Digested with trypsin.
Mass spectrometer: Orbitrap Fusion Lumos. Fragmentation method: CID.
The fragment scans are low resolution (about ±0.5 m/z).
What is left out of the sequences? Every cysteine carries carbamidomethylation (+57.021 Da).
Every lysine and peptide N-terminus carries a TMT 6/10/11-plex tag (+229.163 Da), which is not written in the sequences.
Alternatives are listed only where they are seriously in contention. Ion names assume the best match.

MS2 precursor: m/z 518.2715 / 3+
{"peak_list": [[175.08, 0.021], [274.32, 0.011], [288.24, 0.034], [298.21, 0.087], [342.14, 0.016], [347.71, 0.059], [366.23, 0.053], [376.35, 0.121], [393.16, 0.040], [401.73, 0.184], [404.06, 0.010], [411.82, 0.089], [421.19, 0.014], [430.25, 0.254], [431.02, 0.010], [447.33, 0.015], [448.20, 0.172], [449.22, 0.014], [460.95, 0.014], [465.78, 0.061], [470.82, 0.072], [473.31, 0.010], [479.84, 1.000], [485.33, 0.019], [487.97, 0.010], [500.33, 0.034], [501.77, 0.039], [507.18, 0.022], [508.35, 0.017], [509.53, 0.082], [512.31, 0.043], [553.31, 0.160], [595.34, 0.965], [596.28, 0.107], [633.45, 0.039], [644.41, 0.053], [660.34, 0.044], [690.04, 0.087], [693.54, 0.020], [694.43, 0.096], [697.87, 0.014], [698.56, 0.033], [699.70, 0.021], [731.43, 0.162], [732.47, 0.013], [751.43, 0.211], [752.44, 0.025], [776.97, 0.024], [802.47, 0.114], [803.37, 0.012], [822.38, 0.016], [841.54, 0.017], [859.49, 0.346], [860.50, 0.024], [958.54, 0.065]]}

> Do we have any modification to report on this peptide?
No, none to report.

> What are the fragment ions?
  175.08 y(1)+
  288.24 y(2)+
  448.20 y(3)+
  595.34 y(4)+
  298.21 y(4)++
  694.43 y(5)+
  347.71 y(5)++
  751.43 y(6)+
  376.35 y(6)++
  411.82 y(7)++
  660.34 b(4)+
  731.43 b(5)+
  802.47 b(6)+
  401.73 b(6)++
  859.49 b(7)+
  958.54 b(8)+
  479.84 b(8)++
  553.31 b(9)++
  633.45 b(10)++
  690.04 b(11)++
  470.82 b(8)-H2O++
  512.31 precursor-H2O+++
  449.22 y(3)+ M+1
  596.28 y(4)+ M+1
  732.47 b(5)+ M+1
  752.44 y(6)+ M+1
  803.37 b(6)+ M+1
  860.50 b(7)+ M+1

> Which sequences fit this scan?
LDSDAAGVFCIR
Confidence in the match: 0.99

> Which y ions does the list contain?
y1, y2, y3, y4, y5, y6 and y7.

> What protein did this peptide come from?
DNA-directed RNA polymerase I subunit RPA43 (POLR1F, Q3B726), residues 184 to 195.

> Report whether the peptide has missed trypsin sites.
None were missed.